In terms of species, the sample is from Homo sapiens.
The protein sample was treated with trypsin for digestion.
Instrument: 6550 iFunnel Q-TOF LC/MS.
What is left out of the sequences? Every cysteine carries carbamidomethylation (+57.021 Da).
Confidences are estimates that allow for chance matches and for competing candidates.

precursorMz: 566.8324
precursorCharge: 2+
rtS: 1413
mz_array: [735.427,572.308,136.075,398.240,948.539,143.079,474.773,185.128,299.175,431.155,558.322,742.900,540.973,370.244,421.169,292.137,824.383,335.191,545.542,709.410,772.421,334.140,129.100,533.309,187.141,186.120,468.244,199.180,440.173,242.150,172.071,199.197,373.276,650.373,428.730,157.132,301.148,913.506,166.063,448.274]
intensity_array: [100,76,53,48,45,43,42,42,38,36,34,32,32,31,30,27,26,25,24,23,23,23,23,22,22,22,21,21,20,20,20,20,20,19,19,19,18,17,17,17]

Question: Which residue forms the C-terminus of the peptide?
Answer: That is lysine (K).

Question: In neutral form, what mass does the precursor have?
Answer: 1131.650 Da. Working: subtract the proton mass 1.00728 from the m/z, then multiply by 2.

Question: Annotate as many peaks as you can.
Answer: a2 (157.13) | b2 (185.13) | b3 (299.18) | y3 (335.19) | a4 (370.24) | b4 (398.24) | y4 (448.27) | b5-NH3 (468.24) | y9++ (474.77) | p-NH3++ (558.32) | y7 (735.43) | y9 (948.54)

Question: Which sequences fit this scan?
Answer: LANVSTVLTSK
Confidence: 0.99